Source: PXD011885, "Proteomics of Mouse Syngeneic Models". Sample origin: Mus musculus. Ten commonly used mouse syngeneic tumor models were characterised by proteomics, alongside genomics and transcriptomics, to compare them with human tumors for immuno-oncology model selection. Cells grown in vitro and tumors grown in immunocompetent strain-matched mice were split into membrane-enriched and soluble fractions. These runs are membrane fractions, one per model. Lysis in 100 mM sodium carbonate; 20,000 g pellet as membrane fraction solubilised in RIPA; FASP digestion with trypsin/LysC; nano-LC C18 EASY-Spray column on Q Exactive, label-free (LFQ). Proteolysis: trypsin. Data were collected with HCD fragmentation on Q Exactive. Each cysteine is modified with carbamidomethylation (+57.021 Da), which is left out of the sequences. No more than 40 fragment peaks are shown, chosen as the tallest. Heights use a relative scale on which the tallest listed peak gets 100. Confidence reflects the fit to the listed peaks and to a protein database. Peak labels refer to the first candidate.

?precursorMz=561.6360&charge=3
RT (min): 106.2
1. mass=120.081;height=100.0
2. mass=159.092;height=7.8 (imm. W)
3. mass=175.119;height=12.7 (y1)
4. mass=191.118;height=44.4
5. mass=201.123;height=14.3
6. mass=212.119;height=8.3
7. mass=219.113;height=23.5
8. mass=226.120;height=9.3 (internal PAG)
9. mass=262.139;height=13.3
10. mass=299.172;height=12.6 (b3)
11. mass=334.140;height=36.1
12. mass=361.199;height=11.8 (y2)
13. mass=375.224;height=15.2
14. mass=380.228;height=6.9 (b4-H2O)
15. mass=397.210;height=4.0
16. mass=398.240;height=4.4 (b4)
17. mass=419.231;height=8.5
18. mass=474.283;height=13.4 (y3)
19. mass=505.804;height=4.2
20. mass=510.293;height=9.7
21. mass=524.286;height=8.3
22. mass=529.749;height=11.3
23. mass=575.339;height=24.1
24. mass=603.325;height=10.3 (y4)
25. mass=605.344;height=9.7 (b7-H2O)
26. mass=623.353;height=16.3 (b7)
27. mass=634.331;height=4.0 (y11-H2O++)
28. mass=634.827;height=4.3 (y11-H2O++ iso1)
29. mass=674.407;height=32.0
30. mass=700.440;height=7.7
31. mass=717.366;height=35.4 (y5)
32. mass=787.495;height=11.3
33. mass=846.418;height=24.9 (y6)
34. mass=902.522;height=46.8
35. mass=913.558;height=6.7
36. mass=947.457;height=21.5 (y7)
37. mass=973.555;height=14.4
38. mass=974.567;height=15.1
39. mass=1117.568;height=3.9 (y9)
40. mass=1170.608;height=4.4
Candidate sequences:
- QGIVPAGLTENELWR [99%]
Theoretical neutral mass: 1681.8788 Da
Precursor error: +4.4 ppm
Intensity explained: 31%
Bond coverage: 11 of 14
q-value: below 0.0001
Protein: Sideroflexin-1 (Sfxn1, Q99JR1)
Position in protein: 56-70
Species: Mus musculus
Neutral mass: 1681.886 Da
Residues the ladder does not order: Q1-I3, P5-A6
Probably mixed in: FADIVSILDK/2 at m/z 560.82, with b2 219.113, y2 262.139, b3 334.140, y3 375.224, y5 575.339, y6 674.407, y7 787.495, y8 902.522, y9 973.555